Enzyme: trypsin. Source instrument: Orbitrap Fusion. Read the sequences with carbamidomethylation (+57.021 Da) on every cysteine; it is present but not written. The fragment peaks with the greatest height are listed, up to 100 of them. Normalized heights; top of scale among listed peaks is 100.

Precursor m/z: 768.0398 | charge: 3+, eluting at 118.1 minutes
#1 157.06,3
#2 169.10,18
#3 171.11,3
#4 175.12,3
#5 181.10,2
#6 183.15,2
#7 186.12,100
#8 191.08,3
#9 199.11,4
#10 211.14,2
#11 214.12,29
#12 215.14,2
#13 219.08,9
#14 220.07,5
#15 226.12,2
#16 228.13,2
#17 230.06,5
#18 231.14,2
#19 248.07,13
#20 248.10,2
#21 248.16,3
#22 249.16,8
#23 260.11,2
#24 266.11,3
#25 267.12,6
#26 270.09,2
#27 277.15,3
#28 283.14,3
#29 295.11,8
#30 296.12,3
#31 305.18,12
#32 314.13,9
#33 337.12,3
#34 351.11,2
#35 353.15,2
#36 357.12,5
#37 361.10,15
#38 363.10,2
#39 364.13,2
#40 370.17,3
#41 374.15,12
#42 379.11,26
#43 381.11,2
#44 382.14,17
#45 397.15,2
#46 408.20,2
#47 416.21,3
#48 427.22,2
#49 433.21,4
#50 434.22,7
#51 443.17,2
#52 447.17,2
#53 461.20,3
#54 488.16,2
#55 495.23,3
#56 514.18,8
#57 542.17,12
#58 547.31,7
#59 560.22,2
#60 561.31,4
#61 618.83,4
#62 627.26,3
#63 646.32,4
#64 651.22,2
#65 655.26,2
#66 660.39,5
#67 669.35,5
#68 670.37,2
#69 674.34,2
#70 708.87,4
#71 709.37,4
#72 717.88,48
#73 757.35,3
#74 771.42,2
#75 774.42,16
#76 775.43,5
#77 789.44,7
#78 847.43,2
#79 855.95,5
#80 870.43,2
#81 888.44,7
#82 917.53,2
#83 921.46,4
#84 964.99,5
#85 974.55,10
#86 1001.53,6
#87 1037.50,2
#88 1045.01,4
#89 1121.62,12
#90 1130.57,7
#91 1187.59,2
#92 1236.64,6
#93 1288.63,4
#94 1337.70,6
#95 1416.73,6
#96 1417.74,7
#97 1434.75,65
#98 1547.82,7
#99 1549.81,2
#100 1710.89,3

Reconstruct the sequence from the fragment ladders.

Precursor (3+) at m/z 768.0398: neutral mass 2301.098 Da.

y series, reading in from the C-terminus, initial value water plus a proton (19.018):
y2 248.16: +229.14 = a mass that would fit K + T
y3 305.18: +57.02 = G
y4 434.22: +129.04 = E
y5 547.31: +113.09 = L/I
y6 660.39: +113.08 = L/I
y7 789.44: +129.05 = E
y8 917.53: +128.09 = K
y9 974.55: +57.02 = G
y10 1121.62: +147.07 = F
y11 1236.64: +115.02 = D
y12 1337.70: +101.06 = T
y13 1434.75: +97.05 = P
y14 1547.82: +113.07 = L/I
y15 1710.89: +163.07 = Y
What is left from the last y ion to MH+: 591.21 = a gap of unknown composition

In the b series, reading runs from the N-terminus and begins at a proton (1.007):
b2 214.12: +213.11 = a mass that would fit G + R, or N + V
b3 374.15: +160.03 = C(+57.02)

Between the cleavages of b 374.15 and y 1710.89, by the precursor mass: 218.07 = a mass that would fit A + M(+15.99), or M + S

That gives <213.11>C<218.07>YLPTDFGKELLEG<229.14>; these steps do not settle the rest. Any L could be I.

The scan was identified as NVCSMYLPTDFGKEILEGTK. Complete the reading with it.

NV accounts for the 213.11 gap (calc. 213.111).
SM accounts for the 218.07 gap (calc. 218.073).
TK accounts for the 229.14 gap (calc. 229.143).
The peptide's calculated mass is 2301.102 Da.

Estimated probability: 99%
Fragment matches: 186.12 a2, 1434.75 y13, 717.88 y13^2, 214.12 b2, 379.11 int. CSM, 382.14 int. SMY, 774.42 y14^2, 361.10 int. CSM-18, 248.07 int. CS, 305.18 y3, 542.17 int. CSMY, 374.15 b3, 1121.62 y10, 974.55 y9, 219.08 int. SM, 314.13 int. PTD, 295.11 int. MY, 249.16 int. YL-28, 547.31 y5, 434.22 y4, 789.44 y7, 1547.82 y14, 1417.74 y13-18 M+1, 267.12 int. MY-28, 1416.73 y13-18, 1337.70 y12, 1236.64 y11, 855.95 y15^2, 230.06 int. CS-18, 357.12 b3-17, 660.39 y6, 964.99 y17^2, 220.07 int. CS-28, 669.35 y12^2, 1045.01 y18^2, 561.31 y10^2, 646.32 int. PTDFGK, 921.46 y16^2, 199.11 int. PT, 618.83 y11^2, 709.37 y13-17^2, 708.87 y13-18^2, 495.23 int. SMYL, 461.20 int. PTDF, 248.16 y2, 171.11 int. PT-28, 1710.89 y15, 757.35 b13^2, 191.08 int. SM-28, 296.12 int. PTD-18, 277.15 int. YL, 416.21 y4-18, 917.53 y8, 443.17 b4-18, 183.15 int. LP-28, 408.20 int. MYL, 427.22 int. LPTD, 260.11 int. VC, 211.14 int. LP, 771.42 y7-18, 847.43 y15-17^2, 364.13 int. SMY-18, 181.10 int. PT-18